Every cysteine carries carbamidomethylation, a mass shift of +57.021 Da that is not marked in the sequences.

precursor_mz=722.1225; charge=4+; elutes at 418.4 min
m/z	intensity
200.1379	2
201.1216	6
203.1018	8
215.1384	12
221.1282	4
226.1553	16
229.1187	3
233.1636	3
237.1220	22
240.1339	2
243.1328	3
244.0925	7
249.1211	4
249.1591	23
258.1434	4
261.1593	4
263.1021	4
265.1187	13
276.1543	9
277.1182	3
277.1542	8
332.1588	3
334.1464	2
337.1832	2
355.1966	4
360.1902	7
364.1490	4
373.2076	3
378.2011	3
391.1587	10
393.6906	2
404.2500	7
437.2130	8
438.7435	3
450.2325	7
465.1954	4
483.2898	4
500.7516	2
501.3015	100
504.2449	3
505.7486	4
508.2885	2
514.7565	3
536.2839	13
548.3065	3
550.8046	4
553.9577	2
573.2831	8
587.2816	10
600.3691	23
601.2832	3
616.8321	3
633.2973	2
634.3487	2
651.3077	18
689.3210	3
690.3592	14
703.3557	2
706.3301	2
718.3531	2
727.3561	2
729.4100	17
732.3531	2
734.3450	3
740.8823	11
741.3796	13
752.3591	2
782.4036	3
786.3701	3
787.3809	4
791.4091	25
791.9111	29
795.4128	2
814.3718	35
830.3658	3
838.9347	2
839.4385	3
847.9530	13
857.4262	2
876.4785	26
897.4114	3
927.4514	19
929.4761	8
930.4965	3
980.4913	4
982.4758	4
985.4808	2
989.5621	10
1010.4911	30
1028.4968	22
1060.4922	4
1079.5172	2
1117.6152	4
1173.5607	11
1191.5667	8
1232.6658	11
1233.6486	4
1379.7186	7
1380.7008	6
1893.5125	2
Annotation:
internal EV-CO	201.1216
internal TT	203.1018
internal LT	215.1384
internal TF-CO	221.1282
internal PK	226.1553
internal EV	229.1187
internal LF-CO	233.1636
internal TY-CO	237.1220
internal LE	243.1328
internal DQ	244.0925
internal TF	249.1211
internal YL-CO	249.1591
y2-H2O	258.1434
internal LF	261.1593
internal FD	263.1021
internal TY	265.1187
y2	276.1543
internal FE	277.1182
internal YL	277.1542
internal PKE-H2O	337.1832
internal PKE	355.1966
internal YLT-H2O	360.1902
internal TFD	364.1490
y9^3+	373.2076
internal YLT	378.2011
internal FDQ	391.1587
y3	404.2500
b4	437.2130
y7^2+	438.7435
internal TTFD	465.1954
y4-H2O	483.2898
y4	501.3015
internal FDQL	504.2449
b9-H2O^2+	505.7486
a5	508.2885
b9^2+	514.7565
b5	536.2839
y9-NH3^2+	550.8046
b10-H2O^2+	587.2816
y5	600.3691
y10^2+	616.8321
b6-H2O	633.2973
b6	651.3077
y11^2+	690.3592
b12^2+	703.3557
y6	729.4100
y12^2+	740.8823
y12^2+ M+1	741.3796
y13-H2O^2+	782.4036
a7	786.3701
y13^2+	791.4091
y13^2+ M+1	791.9111
b7	814.3718
y14-H2O^2+	838.9347
y14-NH3^2+	839.4385
y14^2+	847.9530
y7	876.4785
b8	927.4514
y15^2+	929.4761
y8	989.5621
b9-H2O	1010.4911
b9	1028.4968
y9	1117.6152
b10-H2O	1173.5607
b10	1191.5667
y10	1232.6658
y11	1379.7186
Peptide: GLEHVDYLTYITTFDQLFEVPKEK
Reliability: very high
Modifications: none; Formula: C135H201N29O41; Calculated monoisotopic mass: 2884.4535 Da; Precursor error: +2.6 ppm; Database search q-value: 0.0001; Protein match: Matrin-type domain-containing protein (TRIADDRAFT_25606, B3RXQ8); Neutral mass: 2884.461 Da; Order not fixed by the main ion series: G1-H4, E23-K24

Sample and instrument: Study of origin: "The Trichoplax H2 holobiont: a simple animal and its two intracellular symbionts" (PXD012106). The sample was obtained from Trichoplax sp. H2. The sample: material: whole animals. Enzyme used for proteolysis: trypsin. Peptides were fragmented with HCD and the spectra were recorded on Q Exactive.